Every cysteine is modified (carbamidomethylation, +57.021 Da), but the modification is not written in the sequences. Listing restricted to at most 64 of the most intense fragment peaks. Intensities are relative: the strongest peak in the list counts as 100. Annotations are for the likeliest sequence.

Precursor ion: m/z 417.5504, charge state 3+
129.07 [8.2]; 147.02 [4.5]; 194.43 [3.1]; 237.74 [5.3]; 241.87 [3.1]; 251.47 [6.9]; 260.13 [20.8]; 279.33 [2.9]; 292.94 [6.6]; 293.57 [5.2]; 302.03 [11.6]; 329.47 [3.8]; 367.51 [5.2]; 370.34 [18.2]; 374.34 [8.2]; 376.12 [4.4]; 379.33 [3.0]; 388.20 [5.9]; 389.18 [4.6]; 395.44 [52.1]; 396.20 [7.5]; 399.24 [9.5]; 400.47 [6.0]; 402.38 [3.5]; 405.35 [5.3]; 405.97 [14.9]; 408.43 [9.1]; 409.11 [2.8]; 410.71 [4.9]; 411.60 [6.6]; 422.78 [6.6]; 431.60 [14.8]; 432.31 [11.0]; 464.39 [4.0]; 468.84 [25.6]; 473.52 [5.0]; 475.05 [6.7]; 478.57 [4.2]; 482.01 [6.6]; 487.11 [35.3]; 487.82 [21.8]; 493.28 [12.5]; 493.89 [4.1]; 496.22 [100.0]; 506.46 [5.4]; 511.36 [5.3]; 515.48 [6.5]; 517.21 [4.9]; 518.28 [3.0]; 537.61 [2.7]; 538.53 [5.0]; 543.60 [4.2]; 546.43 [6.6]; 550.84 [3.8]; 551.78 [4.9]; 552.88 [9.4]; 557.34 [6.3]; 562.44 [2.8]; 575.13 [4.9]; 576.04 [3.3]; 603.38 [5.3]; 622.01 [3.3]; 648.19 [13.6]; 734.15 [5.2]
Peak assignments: 496.22: b8²⁺; 487.11: b8-H2O²⁺; 260.13: y2; 431.60: b7²⁺; 648.19: y5; 302.03: b5²⁺; 432.31: y7²⁺; 552.88: b9²⁺; 129.07: y1-H2O; 475.05: b4; 388.20: b3; 734.15: b6; 517.21: y4; 147.02: y1
Top hit: HIHSQMQEIK (prob. 99%)
PTMs: none | Formula: C53H87N17O16S | Calculated monoisotopic mass: 1249.6237 Da | Share of listed intensity explained: 41% | Backbone bonds with an ion: 7 of 9 | Source protein: GTPase HflX (hflX, A0A2T5IKH8) | Position in protein: 165-174 | Observed mass: 1249.629 Da

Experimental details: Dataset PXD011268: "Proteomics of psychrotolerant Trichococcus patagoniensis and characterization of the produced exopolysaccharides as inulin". The sample was obtained from Trichococcus patagoniensis. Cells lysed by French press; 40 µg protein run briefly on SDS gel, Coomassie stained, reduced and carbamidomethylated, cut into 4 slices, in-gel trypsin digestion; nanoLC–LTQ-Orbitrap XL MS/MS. Sample details: strain: DSM 18806T; material: cells; treatment: growth at 0 °C; extract: French press lysate, in-gel tryptic digest; fraction: gel slice c. Proteins were subjected to digestion with trypsin. The peptide ions were fragmented by CID. The fragment scans are low resolution (about ±0.5 m/z).